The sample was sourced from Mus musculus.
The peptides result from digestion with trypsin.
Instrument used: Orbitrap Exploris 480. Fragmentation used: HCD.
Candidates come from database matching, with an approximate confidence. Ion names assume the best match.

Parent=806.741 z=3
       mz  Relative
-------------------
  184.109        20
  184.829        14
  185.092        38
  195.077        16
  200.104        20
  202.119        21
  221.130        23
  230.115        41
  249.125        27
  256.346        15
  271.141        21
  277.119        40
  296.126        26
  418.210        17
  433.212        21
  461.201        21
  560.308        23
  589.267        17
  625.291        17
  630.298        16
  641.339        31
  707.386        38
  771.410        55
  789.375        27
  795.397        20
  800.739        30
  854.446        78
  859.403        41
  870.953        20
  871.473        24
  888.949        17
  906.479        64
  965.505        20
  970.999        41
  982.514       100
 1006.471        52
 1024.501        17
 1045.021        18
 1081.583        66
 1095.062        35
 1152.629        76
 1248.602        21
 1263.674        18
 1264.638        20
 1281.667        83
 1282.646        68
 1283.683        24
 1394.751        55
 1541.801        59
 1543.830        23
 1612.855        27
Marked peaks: {"y7": 982.514, "y10": 1281.667, "y6": 854.446, "y9": 1152.629, "y8": 1081.583, "y15 2+": 906.479, "y12": 1541.801, "y12 2+": 771.410, "y11": 1394.751, "b9-H2O": 1006.471, "b8-H2O": 859.403, "y16 2+": 970.999, "b2": 230.115, "FE internal": 277.119, "y5": 707.386, "y18 2+": 1095.062, "y10 2+": 641.339, "prec-H2O 3+": 800.739, "y13": 1612.855, "TF internal": 249.125, "TF-CO internal": 221.130, "y4": 560.308, "a2": 202.119, "AQA internal": 271.141, "b4-NH3": 461.201, "b11-H2O": 1248.602, "AQ internal": 200.104, "y14 2+": 870.953, "y10-NH3": 1264.638, "b5-H2O": 589.267, "AQAF internal": 418.210}
Rank 1: QTTFEAQAFLEAVQFFRQEK (near certain)
Monoisotopic mass: 2417.2016 Da
Bonds covered: 14 of 19
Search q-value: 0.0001
Taxon: Mus musculus
Stretches of unproven order: Q1-T2, T3-F4, R17-K20